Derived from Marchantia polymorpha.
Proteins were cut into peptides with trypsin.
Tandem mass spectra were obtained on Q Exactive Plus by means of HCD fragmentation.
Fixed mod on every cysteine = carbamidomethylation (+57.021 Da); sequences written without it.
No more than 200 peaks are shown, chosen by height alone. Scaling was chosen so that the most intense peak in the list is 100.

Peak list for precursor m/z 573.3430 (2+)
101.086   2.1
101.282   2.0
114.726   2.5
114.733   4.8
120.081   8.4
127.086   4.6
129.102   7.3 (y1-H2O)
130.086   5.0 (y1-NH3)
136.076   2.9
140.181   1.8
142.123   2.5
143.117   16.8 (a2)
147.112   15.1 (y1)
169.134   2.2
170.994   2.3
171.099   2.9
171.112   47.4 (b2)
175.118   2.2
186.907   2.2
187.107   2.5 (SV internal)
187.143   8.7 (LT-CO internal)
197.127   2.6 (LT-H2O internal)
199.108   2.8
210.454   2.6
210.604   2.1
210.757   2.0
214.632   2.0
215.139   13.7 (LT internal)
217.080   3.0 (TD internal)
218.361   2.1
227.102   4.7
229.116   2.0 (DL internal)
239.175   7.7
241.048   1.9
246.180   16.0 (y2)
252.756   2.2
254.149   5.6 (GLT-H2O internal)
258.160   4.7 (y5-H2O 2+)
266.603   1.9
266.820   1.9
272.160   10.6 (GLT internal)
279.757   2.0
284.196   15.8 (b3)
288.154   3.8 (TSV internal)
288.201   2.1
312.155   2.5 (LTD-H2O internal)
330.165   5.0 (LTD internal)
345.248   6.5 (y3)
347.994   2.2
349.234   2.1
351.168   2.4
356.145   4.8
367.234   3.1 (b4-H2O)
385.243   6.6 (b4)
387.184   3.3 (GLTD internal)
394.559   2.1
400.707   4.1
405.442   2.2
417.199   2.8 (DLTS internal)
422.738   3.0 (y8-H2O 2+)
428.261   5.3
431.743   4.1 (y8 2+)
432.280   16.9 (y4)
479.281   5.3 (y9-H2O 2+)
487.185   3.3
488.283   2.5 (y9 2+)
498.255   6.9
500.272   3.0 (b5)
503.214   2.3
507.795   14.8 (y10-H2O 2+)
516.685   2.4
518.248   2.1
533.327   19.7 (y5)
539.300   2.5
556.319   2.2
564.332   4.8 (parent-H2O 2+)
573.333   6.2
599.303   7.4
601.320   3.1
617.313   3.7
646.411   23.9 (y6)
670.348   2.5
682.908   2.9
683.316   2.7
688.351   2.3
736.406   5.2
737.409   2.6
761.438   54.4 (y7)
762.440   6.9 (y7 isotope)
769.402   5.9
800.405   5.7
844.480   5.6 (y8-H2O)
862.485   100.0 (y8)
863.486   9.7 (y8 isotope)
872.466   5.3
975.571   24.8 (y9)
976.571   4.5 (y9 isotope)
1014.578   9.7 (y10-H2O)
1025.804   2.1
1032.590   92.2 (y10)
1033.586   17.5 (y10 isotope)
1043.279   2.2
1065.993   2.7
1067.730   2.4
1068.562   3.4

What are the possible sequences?
1. IGLTDLTSVVK [0.99]

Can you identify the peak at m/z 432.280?
You are looking at y4 at m/z 432.280, which corresponds to the last 4 residues (SVVK), charge 1+.

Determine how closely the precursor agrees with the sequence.
Calculated m/z 573.3424 implies an error of +1.0 ppm.

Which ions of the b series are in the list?
b2, b3, b4 and b5.

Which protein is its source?
EngC GTPase domain-containing protein (AXG93_702s1230, A0A176W965), residues 333 to 343.